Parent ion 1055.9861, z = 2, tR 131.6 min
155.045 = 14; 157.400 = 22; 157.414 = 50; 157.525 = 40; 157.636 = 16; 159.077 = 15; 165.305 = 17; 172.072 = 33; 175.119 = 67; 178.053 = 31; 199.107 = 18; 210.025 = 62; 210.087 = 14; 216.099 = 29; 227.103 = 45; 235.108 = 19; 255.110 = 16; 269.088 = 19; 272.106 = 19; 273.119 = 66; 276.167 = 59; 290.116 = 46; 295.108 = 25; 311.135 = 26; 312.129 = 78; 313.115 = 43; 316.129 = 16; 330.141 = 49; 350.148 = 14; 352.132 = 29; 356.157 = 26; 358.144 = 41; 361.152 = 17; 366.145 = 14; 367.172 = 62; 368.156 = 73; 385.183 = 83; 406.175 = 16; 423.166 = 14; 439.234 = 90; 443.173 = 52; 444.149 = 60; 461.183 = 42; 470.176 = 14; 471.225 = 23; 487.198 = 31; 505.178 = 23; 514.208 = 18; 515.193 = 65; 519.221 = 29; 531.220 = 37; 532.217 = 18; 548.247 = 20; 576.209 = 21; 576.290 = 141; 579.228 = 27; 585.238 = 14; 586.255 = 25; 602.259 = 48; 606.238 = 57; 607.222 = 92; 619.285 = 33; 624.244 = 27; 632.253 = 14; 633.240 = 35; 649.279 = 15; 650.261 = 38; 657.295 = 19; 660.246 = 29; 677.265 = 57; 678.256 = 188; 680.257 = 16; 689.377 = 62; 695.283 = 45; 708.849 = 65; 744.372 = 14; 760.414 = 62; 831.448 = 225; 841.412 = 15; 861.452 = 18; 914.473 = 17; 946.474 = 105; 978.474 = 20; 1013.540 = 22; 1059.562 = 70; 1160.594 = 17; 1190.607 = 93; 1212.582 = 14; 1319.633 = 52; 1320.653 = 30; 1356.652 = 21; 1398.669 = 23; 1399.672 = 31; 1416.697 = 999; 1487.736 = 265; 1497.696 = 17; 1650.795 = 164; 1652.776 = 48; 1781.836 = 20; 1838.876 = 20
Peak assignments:
175.119 → y1 +R
276.167 → y2 +T
439.234 → y3 +Y
576.290 → y4 +H
689.377 → y5 +L
760.414 → y6 +A
831.448 → y7 +A
946.474 → y8 +D
1059.562 → y9 +L
1190.607 → y10 +M
1319.633 → y11 +E
1416.697 → y12 +P
708.849 → y12++
1487.736 → y13 +A
744.372 → y13++
1650.795 → y14 +Y
1781.836 → y15 +M
1838.876 → y16 +G
172.072 → b2 +GN
273.119 → b3 +T
330.141 → b4 +G
461.183 → b5 +M
624.244 → b6 +Y
695.283 → b7 +A
1399.672 → y12-NH3
155.045 → b2-NH3
255.110 → b3-H2O
312.129 → b4-H2O
313.115 → b4-NH3
443.173 → b5-H2O
606.238 → b6-H2O
607.222 → b6-NH3
677.265 → b7-H2O
678.256 → b7-NH3
159.077 → internal TG
199.107 → internal PE-CO
216.099 → internal NT
227.103 → internal PE
235.108 → internal YA
272.106 → internal TGM-H2O
290.116 → internal TGM
352.132 → internal GMY
358.144 → internal PEM
471.225 → internal PEML
586.255 → internal PEMLD
657.295 → internal PEMLDA
Peptide: GNTGMYAPEMLDAALHYTR
Posterior probability: 0.99
Modified residues: none
Intensity explained: 71%
Bond coverage: 17 of 18
Source protein: Uncharacterized protein (LtaPh_2117000, A0A640KFB9)
Location: 116-134

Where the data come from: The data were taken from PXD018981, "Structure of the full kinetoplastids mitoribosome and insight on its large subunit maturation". The study covers Leishmania tarentolae and Trypanosoma cruzi cruzi. Digestion was done with trypsin. MS2 spectra: HCD, acquired on Q Exactive.